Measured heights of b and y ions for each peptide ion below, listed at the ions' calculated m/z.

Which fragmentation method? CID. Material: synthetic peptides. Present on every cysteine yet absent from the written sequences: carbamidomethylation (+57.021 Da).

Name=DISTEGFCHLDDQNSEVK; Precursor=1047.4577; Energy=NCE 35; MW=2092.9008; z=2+
[316.150,1] b3
[375.224,2] y3
[417.198,1] b4
[462.256,8] y4
[524.214,1] b9++
[524.251,1] y9++
[546.241,2] b5
[576.299,12] y5
[592.781,3] y10++
[603.262,3] b6
[638.269,2] b11++
[695.783,1] b12++
[704.357,56] y6
[746.330,7] y12++
[750.330,6] b7
[759.812,2] b13++
[819.384,66] y7
[839.362,12] y14++
[860.349,6] b15++
[889.886,44] y15++
[910.361,6] b8
[924.871,18] b16++
[933.402,100] y16++
[934.411,74] y8
[974.405,10] b17++
[1047.420,1] b9
[1047.495,1] y9
[1160.504,39] b10
[1184.554,66] y10
[1275.531,58] b11
[1344.585,49] y11
[1390.558,85] b12
[1491.653,16] y12
[1518.617,20] b13
[1548.675,47] y13
[1632.659,16] b14
[1677.717,7] y14
[1719.692,8] b15
[1778.765,2] y15
[1848.734,25] b16
[1865.797,2] y16
[1947.802,13] b17
[1978.881,1] y17
END

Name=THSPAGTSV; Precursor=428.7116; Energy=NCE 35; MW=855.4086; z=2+
[205.118,66] y2
[212.103,1] b4++
[239.114,6] b2
[306.166,6] y3
[326.146,4] b3
[326.656,4] b7++
[363.187,6] y4
[370.172,42] b8++
[423.199,1] b4
[434.225,1] y5
[494.236,13] b5
[531.277,4] y6
[551.257,8] b6
[618.309,7] y7
[652.305,100] b7
[739.337,50] b8
[755.368,1] y8
END

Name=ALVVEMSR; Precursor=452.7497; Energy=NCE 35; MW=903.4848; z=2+
[175.119,3] y1
[185.128,40] b2
[262.151,8] y2
[284.197,44] b3
[311.155,1] y5++
[360.689,36] y6++
[383.265,26] b4
[393.191,18] y3
[417.231,2] y7++
[512.308,13] b5
[522.234,47] y4
[621.302,91] y5
[643.348,7] b6
[720.371,100] y6
[730.380,3] b7
[833.455,1] y7
END

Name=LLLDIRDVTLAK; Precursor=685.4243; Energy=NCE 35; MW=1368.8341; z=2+
[218.150,17] y2
[227.175,21] b2
[331.234,16] y3
[340.259,4] b3
[362.739,1] b6++
[401.743,2] y7++
[420.253,1] b7++
[432.282,18] y4
[455.286,25] b4
[458.285,76] y8++
[515.798,16] y9++
[520.311,12] b9++
[531.350,47] y5
[568.370,8] b5
[572.340,50] y10++
[576.853,3] b10++
[612.372,4] b11++
[628.882,24] y11++
[646.377,12] y6
[724.472,11] b6
[802.478,13] y7
[839.499,76] b7
[915.562,65] y8
[938.567,30] b8
[1030.589,26] y9
[1039.615,51] b9
[1143.673,28] y10
[1152.699,82] b10
[1223.736,100] b11
[1256.757,2] y11
END